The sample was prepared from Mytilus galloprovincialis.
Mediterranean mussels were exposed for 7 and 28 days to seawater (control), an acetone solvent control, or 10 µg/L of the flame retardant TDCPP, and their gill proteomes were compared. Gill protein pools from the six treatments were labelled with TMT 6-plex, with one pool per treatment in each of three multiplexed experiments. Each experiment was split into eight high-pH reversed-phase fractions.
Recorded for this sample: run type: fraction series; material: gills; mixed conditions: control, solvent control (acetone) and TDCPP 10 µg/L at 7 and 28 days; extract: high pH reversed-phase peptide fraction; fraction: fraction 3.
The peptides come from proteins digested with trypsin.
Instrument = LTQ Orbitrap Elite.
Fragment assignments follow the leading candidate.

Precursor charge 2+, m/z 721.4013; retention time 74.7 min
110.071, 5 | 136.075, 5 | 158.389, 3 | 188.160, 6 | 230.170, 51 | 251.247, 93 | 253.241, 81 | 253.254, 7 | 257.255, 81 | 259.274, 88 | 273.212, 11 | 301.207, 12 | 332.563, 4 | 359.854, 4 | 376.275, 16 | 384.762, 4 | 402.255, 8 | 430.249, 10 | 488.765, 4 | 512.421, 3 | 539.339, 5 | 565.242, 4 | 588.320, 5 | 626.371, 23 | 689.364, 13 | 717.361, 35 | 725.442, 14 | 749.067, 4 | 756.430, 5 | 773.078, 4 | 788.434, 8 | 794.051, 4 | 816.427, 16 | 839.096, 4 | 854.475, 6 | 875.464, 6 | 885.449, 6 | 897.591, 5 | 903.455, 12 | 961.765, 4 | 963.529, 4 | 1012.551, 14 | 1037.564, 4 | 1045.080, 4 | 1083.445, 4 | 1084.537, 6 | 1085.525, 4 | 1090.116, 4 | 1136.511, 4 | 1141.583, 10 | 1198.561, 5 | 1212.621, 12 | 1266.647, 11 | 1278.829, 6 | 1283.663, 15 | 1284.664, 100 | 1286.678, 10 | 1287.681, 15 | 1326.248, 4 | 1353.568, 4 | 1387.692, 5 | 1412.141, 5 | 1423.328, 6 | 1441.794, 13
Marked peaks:
376.275	y1 +K(+229.16)
539.339	y2 +Y
626.371	y3 +S
725.442	y4 +V
854.475	y5 +E
1012.551	y7 +GT
1141.583	y8 +E
301.207	b1 +(+229.16)-A
430.249	b2 +E
588.320	b4 +GT
717.361	b5 +E
816.427	b6 +V
903.455	b7 +S
885.449	b7-H2O
273.212	a1
402.255	a2
689.364	a5
788.434	a6
875.464	a7
1441.794	p
136.075	immonium Y
230.170	cleaved tag
Sequences that fit:
- (+229.16)-AEGTEVSYK(+229.16) (near certain)
Calculated mass: 1440.7866 Da
Error: +1.0 ppm
Bonds covered: 7 of 8
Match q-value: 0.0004
Observed mass: 1440.788 Da
Order not fixed by the main ion series: G3-T4